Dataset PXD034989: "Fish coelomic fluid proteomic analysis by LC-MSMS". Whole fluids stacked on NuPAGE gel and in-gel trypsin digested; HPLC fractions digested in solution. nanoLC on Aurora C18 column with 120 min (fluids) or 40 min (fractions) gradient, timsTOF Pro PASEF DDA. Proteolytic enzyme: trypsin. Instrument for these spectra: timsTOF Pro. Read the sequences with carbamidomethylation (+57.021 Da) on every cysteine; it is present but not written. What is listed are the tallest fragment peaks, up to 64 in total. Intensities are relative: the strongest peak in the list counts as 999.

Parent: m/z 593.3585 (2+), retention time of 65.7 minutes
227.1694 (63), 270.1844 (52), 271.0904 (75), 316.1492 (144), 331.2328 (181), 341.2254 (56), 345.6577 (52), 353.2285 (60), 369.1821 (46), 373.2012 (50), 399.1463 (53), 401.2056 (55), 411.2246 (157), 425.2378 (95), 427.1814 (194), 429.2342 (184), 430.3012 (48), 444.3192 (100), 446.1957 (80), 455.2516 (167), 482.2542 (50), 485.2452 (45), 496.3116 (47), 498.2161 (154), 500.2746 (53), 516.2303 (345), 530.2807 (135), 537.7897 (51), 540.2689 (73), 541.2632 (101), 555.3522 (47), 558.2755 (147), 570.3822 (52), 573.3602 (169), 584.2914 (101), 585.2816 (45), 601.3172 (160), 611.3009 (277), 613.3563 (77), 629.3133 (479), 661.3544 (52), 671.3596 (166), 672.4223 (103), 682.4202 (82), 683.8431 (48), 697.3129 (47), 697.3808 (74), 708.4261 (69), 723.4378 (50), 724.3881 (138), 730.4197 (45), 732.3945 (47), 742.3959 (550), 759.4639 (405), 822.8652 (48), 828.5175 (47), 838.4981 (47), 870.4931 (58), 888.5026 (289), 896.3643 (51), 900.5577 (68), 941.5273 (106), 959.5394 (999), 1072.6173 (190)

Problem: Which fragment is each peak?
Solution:
y3 +IKA 331.23
y4 +L 444.32
y5 +E 573.36
y6 +V 672.42
y7 +S 759.46
y8 +E 888.50
y9 +A 959.54
y10 +L 1072.62
b6 613.36
b7 +E 742.40
y5-H2O 555.35
y8-H2O 870.49
y9-H2O 941.53
b7-H2O 724.39
int ESV 316.15
int LAES 401.21
int SVEL 429.23

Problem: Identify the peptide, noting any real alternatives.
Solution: LLAESVELIKA
Est. probability: 99%

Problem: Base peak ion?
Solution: m/z 959.5394 is y9: the last 9 residues (AESVELIKA), charge 1+.

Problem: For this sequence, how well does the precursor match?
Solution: The error is +0.7 ppm relative to the theoretical m/z of 593.3581.

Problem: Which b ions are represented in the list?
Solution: b6 and b7.

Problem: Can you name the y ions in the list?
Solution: y3, y4, y5, y6, y7, y8, y9 and y10.